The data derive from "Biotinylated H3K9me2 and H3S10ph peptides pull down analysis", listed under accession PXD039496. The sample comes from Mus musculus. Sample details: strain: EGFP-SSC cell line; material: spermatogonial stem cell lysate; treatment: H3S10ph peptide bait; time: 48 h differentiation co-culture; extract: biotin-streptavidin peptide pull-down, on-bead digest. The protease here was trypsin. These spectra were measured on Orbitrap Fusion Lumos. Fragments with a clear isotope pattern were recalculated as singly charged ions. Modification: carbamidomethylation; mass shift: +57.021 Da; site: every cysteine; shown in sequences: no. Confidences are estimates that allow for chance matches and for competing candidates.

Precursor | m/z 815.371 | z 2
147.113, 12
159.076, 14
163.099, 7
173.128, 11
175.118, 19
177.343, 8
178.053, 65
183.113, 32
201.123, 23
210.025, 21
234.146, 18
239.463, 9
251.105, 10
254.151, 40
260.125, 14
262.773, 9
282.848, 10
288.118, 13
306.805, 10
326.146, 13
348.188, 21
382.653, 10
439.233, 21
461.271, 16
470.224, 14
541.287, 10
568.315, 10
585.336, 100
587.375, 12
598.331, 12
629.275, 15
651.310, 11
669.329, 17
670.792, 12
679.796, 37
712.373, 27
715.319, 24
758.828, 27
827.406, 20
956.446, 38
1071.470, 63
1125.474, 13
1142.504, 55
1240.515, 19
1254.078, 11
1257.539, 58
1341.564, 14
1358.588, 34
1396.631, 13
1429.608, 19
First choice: LSATDADEDNHLNSK
Assignment confidence: very high, 99%
Chemical formula: C65H104N20O29; Explained intensity: 64%; Cleavages seen: 14 of 14; Protein match: Desmoglein-4 (Dsg4, Q7TMD7); Residues: 179-193; Precursor neutral mass: 1628.727 Da
Peak annotations: y1 +K 147.113 | y2 +S 234.146 | y3 +N 348.188 | y4 +L 461.271 | y5 +H 598.331 | y6 +N 712.373 | y7 +D 827.406 | y8 +E 956.446 | y9 +D 1071.470 | y10 +A 1142.504 | y11 +D 1257.539 | y11++ 629.275 | y12 +T 1358.588 | y12++ 679.796 | y13 +A 1429.608 | y13++ 715.319 | y14++ +S 758.828 | b2 +LS 201.123 | y10-NH3 1125.474 | y11-NH3 1240.515 | y12-NH3 1341.564 | y12-H2O++ 670.792 | b2-H2O 183.113 | b3-H2O 254.151 | b5-H2O 470.224 | a2 173.128 | internal SA 159.076 | internal SAT 260.125 | internal ATD 288.118